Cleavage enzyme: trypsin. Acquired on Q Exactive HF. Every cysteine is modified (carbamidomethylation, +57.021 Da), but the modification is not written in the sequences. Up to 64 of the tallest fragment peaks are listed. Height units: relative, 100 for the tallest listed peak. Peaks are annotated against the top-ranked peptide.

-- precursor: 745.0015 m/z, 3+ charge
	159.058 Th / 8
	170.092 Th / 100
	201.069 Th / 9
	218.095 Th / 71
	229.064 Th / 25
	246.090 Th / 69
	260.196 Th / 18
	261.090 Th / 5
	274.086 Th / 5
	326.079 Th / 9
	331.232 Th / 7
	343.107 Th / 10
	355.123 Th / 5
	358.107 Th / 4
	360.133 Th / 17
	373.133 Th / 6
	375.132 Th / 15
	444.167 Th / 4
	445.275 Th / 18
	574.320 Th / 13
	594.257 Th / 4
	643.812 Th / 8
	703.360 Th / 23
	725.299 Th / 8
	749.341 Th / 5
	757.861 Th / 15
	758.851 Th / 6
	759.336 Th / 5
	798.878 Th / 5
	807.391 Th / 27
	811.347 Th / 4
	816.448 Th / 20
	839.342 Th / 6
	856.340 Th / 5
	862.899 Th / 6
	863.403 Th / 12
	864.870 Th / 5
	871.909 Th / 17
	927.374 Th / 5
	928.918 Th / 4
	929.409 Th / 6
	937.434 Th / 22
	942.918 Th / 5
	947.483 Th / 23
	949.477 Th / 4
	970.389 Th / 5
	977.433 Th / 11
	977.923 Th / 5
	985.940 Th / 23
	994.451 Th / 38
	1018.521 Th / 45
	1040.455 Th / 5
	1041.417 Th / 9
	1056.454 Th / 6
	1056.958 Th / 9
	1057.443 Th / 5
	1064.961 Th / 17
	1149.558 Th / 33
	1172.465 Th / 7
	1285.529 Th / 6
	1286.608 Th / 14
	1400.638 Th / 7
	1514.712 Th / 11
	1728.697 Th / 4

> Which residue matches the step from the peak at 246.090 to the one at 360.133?
A gap of 114.043 fits asparagine (N), residue mass 114.043.

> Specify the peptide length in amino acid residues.
Residue count: 19.

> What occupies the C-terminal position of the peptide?
K (lysine).

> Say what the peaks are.
m/z 260.196: y2
m/z 331.232: y3
m/z 445.275: y4
m/z 574.320: y5
m/z 703.360: y6
m/z 816.448: y7
m/z 947.483: y8
m/z 1018.521: y9
m/z 1149.558: y10
m/z 1286.608: y11
m/z 643.812: y11²⁺
m/z 1514.712: y13
m/z 757.861: y13²⁺
m/z 807.391: y14²⁺
m/z 871.909: y15²⁺
m/z 937.434: y16²⁺
m/z 994.451: y17²⁺
m/z 246.090: b2
m/z 360.133: b3
m/z 749.341: y13-NH3²⁺
m/z 798.878: y14-NH3²⁺
m/z 862.899: y15-H2O²⁺
m/z 863.403: y15-NH3²⁺
m/z 928.918: y16-NH3²⁺
m/z 985.940: y17-NH3²⁺
m/z 229.064: b2-NH3
m/z 343.107: b3-NH3
m/z 218.095: a2
m/z 261.090: int ME
m/z 355.123: int EEN-H2O
m/z 373.133: int EEN
m/z 375.132: int NME

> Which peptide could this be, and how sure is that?
NMNMEVNNHMAMIEENAIK (99%)

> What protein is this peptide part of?
Translation initiation factor IF-2 (infB, A0ABM5LWF1), residues 26 to 44.

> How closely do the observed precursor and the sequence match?
The computed m/z is 745.0005; the error is therefore +1.4 ppm.

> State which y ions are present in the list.
y2, y3, y4, y5, y6, y7, y8, y9, y10, y11, y13, y14, y15, y16 and y17.